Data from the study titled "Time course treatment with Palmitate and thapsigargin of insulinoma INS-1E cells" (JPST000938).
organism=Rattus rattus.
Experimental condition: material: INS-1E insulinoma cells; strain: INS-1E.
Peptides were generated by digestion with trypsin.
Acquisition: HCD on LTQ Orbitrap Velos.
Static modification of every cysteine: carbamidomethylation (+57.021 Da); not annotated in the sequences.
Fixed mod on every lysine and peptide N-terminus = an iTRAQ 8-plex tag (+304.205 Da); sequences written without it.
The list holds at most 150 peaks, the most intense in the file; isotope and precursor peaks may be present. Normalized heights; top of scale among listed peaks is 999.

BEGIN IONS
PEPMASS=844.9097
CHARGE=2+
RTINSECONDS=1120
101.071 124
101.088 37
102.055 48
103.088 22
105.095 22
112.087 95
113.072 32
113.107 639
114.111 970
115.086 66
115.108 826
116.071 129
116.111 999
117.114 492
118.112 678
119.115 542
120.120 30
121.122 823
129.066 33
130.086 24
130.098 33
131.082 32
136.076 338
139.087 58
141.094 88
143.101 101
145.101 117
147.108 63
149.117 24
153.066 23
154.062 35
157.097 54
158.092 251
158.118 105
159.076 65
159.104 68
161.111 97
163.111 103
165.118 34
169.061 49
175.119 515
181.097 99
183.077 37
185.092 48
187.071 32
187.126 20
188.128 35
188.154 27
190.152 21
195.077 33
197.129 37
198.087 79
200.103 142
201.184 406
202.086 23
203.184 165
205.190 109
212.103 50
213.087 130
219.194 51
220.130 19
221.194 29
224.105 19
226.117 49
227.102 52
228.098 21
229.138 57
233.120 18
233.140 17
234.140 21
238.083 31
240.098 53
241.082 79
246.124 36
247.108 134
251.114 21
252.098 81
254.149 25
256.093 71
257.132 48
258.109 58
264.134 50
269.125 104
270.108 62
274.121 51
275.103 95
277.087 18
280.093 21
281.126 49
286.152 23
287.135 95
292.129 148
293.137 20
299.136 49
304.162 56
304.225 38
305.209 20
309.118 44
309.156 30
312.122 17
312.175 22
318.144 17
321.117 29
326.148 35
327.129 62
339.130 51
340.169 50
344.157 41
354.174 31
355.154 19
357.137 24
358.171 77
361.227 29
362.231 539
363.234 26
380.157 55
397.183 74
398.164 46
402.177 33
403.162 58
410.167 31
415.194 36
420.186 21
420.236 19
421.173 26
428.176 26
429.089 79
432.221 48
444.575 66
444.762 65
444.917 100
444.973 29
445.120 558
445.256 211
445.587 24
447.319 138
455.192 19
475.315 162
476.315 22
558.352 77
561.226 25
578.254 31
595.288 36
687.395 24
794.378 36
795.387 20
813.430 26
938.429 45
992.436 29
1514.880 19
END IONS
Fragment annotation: y1 = 175.119; y2 = 304.162; y3 = 432.221; y4 = 595.288; y6 = 794.378; y8 = 938.429; b1 = 362.231; b2 = 475.315; y1-NH3 = 158.092; y2-H2O = 286.152; y2-NH3 = 287.135; y3-NH3 = 415.194; y4-NH3 = 578.254; b3-CH4SO = 558.352; b4-CH4SO = 687.395; a2 = 447.319; internal-GSAQ = 344.157; internal-YQE-H2O = 403.162; internal-QYQ = 420.186; internal-YQE = 421.173; imm Q = 101.071; imm E = 102.055; imm R-NH3 = 112.087; imm Y = 136.076; intact tag = 305.209; reporter ion = 113.107; reporter ion = 114.111; reporter ion = 115.108; reporter ion = 116.111; reporter ion = 117.114; reporter ion = 118.112; reporter ion = 119.115; reporter ion = 120.120; reporter ion = 121.122; b1 13C = 363.234; b2 13C = 476.315; y6 13C = 795.387
First choice: GLM(ox)EGSAQYQER, confident
Mods: oxidation on M3; Formula: C63[13C]7H113N20[15N]O25S; Theoretical neutral mass: 1687.8142 Da; Matched intensity: 57%; Bonds covered: 8 of 11; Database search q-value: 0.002; Source protein: Ecdysoneless cell cycle regulator (Ecd, D3ZA55); Precursor neutral mass: 1687.805 Da